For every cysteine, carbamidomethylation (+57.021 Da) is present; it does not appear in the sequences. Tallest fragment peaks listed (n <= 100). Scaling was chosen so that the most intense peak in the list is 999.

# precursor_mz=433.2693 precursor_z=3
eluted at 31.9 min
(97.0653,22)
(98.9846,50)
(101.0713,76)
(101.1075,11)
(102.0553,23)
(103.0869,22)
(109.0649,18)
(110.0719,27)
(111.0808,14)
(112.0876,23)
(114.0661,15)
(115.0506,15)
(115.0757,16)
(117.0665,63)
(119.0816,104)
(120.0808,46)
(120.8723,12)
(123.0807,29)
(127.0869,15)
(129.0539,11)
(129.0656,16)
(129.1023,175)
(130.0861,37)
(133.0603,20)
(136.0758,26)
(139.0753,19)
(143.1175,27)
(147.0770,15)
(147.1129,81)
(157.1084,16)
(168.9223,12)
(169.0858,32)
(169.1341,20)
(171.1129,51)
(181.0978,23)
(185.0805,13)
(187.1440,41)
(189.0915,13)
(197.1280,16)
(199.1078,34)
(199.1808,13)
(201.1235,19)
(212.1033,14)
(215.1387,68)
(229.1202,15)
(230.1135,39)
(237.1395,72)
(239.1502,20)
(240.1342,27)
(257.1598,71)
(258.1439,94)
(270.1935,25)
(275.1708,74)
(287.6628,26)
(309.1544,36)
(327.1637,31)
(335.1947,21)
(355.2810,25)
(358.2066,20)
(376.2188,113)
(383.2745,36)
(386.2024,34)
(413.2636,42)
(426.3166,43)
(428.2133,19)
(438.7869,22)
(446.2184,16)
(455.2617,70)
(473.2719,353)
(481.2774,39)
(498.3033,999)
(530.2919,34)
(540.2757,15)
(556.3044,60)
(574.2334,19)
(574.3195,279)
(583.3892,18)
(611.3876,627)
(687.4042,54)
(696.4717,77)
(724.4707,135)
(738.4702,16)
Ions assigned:
147.1129,y(1)
275.1708,y(2)
376.2188,y(3)
473.2719,y(4)
237.1395,y(4)^2+
574.3195,y(5)
287.6628,y(5)^2+
687.4042,y(6)
270.1935,b(2)
383.2745,b(3)
498.3033,b(4)
611.3876,b(5)
724.4707,b(6)
413.2636,b(7)^2+
129.1023,y(1)-H2O
130.0861,y(1)-NH3
257.1598,y(2)-H2O
258.1439,y(2)-NH3
358.2066,y(3)-H2O
455.2617,y(4)-H2O
556.3044,y(5)-H2O
127.0869,b(2)-NH3^2+
481.2774,b(4)-NH3
355.2810,a(3)
583.3892,a(5)
696.4717,a(6)
171.1129,internal TP-CO
181.0978,internal TP-H2O
187.1440,internal IT-CO
197.1280,internal IT-H2O
199.1078,internal TP
201.1235,internal ID-CO
212.1033,internal TQ-H2O
215.1387,internal IT
229.1202,internal ID
230.1135,internal TQ
309.1544,internal PTQ-H2O
327.1637,internal PTQ
428.2133,internal TPTQ
101.0713,Q immonium
101.1075,K immonium
112.0876,R-NH3 immonium
Suggested sequence: RLIDIITPTQK, 99%
Formula: C58H104N16O17
Calculated monoisotopic mass: 1296.7765 Da
Precursor mass error: +7.3 ppm
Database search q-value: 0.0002
Protein's organism: Anaerostipes caccae
Observed mass: 1296.786 Da

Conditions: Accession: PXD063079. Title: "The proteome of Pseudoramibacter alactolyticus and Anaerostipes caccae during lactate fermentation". Species in the dataset: Anaerostipes caccae and Pseudoramibacter alactolyticus. Experimental condition: material: cells; time: mid-exponential phase. The proteins underwent trypsin digestion. The peptide ions were fragmented by HCD; the mass spectrometer was Q Exactive.